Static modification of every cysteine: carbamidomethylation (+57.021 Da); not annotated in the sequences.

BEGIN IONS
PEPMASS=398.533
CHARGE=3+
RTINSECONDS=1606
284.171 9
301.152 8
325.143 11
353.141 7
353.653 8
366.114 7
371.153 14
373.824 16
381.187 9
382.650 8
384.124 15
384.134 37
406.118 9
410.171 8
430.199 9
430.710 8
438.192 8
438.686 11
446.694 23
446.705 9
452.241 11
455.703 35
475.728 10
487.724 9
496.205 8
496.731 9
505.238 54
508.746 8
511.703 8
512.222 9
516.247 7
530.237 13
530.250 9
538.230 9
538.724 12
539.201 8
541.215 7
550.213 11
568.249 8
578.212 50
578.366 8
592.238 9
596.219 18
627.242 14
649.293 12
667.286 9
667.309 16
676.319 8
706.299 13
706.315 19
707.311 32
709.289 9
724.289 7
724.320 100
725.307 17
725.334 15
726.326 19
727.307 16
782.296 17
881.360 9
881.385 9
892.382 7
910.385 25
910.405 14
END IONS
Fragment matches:
y2 +HK: 284.17
y4 +MD: 530.24
y5 +H: 667.31
y6 +G: 724.32
y7 +W: 910.41
y7²⁺: 455.70
y8²⁺ +V: 505.24
y3-H2O: 381.19
y4-H2O: 512.22
y5-H2O: 649.29
y5-H2O²⁺: 325.14
y6-H2O: 706.32
y6-H2O²⁺: 353.65
y7-H2O: 892.38
y7-H2O²⁺: 446.69
y8-NH3²⁺: 496.73
b8-H2O²⁺: 446.71
int HMD: 384.13
Suggested sequence: AIVWGHMDHK
Certainty: very high
Calculated mass: 1192.5811 Da; Explained intensity: 41%; Organism: Candidatus Lokiarchaeum; Precursor neutral mass: 1192.577 Da; Residues the ladder does not order: A1-I2, M7-D8, H9-K10

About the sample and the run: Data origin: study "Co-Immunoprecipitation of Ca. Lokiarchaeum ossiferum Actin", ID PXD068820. The biological source of the sample is Candidatus Lokiarchaeum ossiferum. The sample: material: formaldehyde-crosslinked cell lysate; treatment: IgG beads (control); extract: immunoprecipitation, on-bead digest. Cleavage enzyme: trypsin. The spectra were recorded on timsTOF HT.